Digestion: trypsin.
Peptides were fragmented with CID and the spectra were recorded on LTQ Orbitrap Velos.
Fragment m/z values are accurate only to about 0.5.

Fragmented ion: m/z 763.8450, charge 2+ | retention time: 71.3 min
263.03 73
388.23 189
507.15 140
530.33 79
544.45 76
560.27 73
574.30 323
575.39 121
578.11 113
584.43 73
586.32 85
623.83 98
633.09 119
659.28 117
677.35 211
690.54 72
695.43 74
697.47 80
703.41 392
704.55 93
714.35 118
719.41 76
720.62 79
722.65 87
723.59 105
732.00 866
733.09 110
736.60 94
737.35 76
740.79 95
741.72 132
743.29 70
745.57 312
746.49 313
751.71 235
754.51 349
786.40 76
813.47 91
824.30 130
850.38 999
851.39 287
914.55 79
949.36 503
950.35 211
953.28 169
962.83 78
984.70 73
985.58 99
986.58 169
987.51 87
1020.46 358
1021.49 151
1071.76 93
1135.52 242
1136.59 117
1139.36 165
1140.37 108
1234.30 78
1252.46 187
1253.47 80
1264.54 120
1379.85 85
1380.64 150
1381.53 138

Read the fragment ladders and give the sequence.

Precursor record: m/z 763.8450 | charge 2+ | neutral mass 1525.675 Da.

Reading the y ions from the C-terminus, with water plus a proton (19.018) as the start:
y 388.23: +369.21 = residues not identified by this step
y 574.30: +186.07 = W
y 703.41: +129.11 = E
y 850.38: +146.97 = a mass that would fit F, or M(+15.99)
y 949.36: +98.98 = V
y 1020.46: +71.10 = A
y 1135.52: +115.06 = D
y 1264.54: +129.02 = E
Last y ion to whole peptide (MH+): 262.14 = possibly D + F, or D + M(+15.99), or M + M, or V + Y

b-ion series, N-terminus onward, starting at 1.007 (a proton):
b2 263.03: +262.02 = possibly D + F, or D + M(+15.99), or M + M, or V + Y
b4 507.15: +244.12 = possibly D + E, or F + P, or L/I + M, or M(+15.99) + P
b5 578.11: +70.96 = A
b6 677.35: +99.24 = V
b7 824.30: +146.95 = a mass that would fit F, or M(+15.99)
b8 953.28: +128.98 = E
b9 1139.36: +186.08 = W
b10 1252.46: +113.10 = L/I
b11 1380.64: +128.18 = K/Q
Gap from the last b ion to MH+ - H2O: 128.03 = K/Q

The steps fix [gap 262.02]EDAV[gap 146.95]EWL(K/Q)(K/Q), where a mass stands for residues that they leave open. Mass does not tell L from I, so L stands for either.

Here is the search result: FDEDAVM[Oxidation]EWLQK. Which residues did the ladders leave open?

The gap of 262.02 is FD, calculated 262.095.
The gap of 146.95 is M[Oxidation], calculated 147.035.
Its calculated mass is 1525.676 Da, and the precursor gives 1525.675.

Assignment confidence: 0.99
Fragment assignments: 850.38 = y6; 949.36 = y7; 703.41 = y5; 1020.46 = y8; 754.51 = precursor-H2O 2+; 574.30 = y4; 851.39 = y6 isotope; 1135.52 = y9; 677.35 = b6; 950.35 = y7 isotope; 388.23 = y3; 1252.46 = b10; 953.28 = b8; 1139.36 = b9; 1021.49 = y8 isotope; 1380.64 = b11; 507.15 = b4; 1381.53 = b11 isotope; 824.30 = b7; 575.39 = y4 isotope; 1264.54 = y10; 1136.59 = y9 isotope; 659.28 = b6-H2O; 578.11 = b5; 1140.37 = b9 isotope; 704.55 = y5 isotope; 1253.47 = b10 isotope; 263.03 = b2; 560.27 = b5-H2O; 690.54 = y11 2+